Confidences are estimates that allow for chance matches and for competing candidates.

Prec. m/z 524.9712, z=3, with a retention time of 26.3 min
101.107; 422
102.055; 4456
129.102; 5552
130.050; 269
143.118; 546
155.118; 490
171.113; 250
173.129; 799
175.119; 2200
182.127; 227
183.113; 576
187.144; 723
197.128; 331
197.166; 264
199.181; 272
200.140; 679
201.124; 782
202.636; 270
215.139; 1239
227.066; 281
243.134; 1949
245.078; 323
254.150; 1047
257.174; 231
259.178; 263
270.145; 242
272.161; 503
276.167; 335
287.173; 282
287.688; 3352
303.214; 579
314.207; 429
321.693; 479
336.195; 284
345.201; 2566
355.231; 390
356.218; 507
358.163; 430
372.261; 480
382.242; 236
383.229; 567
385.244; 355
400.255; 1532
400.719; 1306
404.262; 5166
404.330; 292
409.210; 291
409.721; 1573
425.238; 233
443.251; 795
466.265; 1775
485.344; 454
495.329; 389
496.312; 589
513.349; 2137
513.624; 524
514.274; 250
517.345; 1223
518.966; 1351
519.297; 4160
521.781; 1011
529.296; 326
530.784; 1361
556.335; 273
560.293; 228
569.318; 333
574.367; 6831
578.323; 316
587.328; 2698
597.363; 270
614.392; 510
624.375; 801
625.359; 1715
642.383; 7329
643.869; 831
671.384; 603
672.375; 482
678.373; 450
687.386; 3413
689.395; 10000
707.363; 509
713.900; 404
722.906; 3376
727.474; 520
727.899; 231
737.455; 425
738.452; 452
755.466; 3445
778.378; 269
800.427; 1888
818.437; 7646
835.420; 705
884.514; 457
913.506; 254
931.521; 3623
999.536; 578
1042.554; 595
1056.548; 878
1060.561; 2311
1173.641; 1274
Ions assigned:
101.107,a1
102.055,imm E
143.118,internal GI-CO
171.113,internal GI
173.129,internal SI-CO
175.119,y1
182.127,b2-H2O
183.113,b2-NH3
187.144,internal IT-CO
197.128,internal IT-H2O
200.140,b2
201.124,internal SI
202.636,y3 2+
215.139,internal IT
227.066,internal ED-H2O
243.134,internal LE
245.078,internal ED
254.150,internal ASI-H2O
257.174,b5 2+
259.178,y4 2+
270.145,b3-NH3
272.161,internal ASI
287.173,b3
287.688,y5 2+
303.214,y2
314.207,internal SIL
321.693,b6 2+
336.195,y6-H2O 2+
345.201,y6 2+
356.218,internal ILE
358.163,internal LED
372.261,a4
382.242,b4-H2O
383.229,b4-NH3
385.244,internal ASIL
400.255,b4
400.719,y7-H2O 2+
404.262,y3
409.721,y7 2+
443.251,internal SILE
466.265,y8 2+
495.329,b5-H2O
496.312,b5-NH3
517.345,y4
518.966,p-H2O 3+
519.297,p-NH3 3+
521.781,y9-H2O 2+
530.784,y9 2+
574.367,y5
578.323,y10-H2O 2+
587.328,y10 2+
614.392,a6
624.375,b6-H2O
625.359,b6-NH3
642.383,b6
643.869,y11 2+
671.384,y6-H2O
687.386,y12 2+
689.395,y6
713.900,y13-H2O 2+
722.906,y13 2+
727.474,a7
737.455,b7-H2O
755.466,b7
800.427,y7-H2O
818.437,y7
884.514,b8
913.506,y8-H2O
931.521,y8
999.536,b9
1042.554,y9-H2O
1060.561,y9
1173.641,y10
Likeliest peptide: KASILELEDGITKR [99%]
Elemental formula: C68H121N19O23
Calculated mass: 1571.8883 Da
Mass error: +2.2 ppm
Protein match: Imidazolonepropionase (Celly_0854, F0RCZ9)
Residues: 129-142
Neutral mass: 1571.892 Da
Order not shown by the fragments: none

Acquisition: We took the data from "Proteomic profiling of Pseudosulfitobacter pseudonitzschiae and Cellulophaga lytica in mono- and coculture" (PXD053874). Organisms in this study: Cellulophaga lytica and Pseudosulfitobacter pseudonitzschiae. Conditions of this sample: material: cells from agar colonies; medium: RMAR agar (1.2% agar). The peptides come from proteins digested with trypsin. Instrument used: Orbitrap Exploris 480. Fragmentation used: HCD.